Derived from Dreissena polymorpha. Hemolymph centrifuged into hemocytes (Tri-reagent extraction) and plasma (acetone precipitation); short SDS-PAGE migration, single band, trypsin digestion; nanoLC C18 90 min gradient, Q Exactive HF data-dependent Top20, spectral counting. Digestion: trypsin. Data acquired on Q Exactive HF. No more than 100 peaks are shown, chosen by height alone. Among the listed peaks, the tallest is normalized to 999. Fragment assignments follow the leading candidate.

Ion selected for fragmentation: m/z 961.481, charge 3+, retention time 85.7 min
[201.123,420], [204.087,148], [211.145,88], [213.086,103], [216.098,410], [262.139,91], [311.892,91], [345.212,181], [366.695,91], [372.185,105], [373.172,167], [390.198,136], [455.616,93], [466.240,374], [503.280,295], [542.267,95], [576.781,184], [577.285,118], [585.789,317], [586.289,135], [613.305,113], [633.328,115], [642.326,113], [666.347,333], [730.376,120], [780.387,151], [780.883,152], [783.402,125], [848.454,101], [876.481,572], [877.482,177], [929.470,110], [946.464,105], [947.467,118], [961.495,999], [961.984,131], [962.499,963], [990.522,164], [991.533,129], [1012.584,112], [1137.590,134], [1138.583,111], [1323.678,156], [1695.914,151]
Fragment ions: y2 (262.14); y3 (390.20); y4 (503.28); y5 (666.35); y7 (876.48); y8 (990.52); y9 (1137.59); y10 (1323.68); b2 (216.10); b4 (466.24); b5 (613.31); b7 (783.40); b8 (946.46); b9(2+) (542.27); b10(2+) (585.79); b11(2+) (642.33); b13(2+) (780.39); y3-18 (372.19); y3-17 (373.17); b10-18(2+) (576.78); b11-18(2+) (633.33); SL internal (201.12); PI internal (211.15); PIYLQD internal (730.38); b10-18(2+)+i (577.29); b10(2+)+i (586.29); b13(2+)+i (780.88); y7+i (877.48); b8+i (947.47); y8+i (991.53)
Sequence: TNIHFGLYHSLFEWFNPIYLQDK
Confidence: very high, 99%
Cleavages seen: 16 of 22
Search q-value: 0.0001
From protein: alpha-L-fucosidase (DPMN_005268, A0A9D4MPY1)
Location: 148-170
Precursor neutral mass: 2881.421 Da
Order taken from the database: T1-N2, I3-H4, G6-L7, F12-E13, P17-I18, D22-K23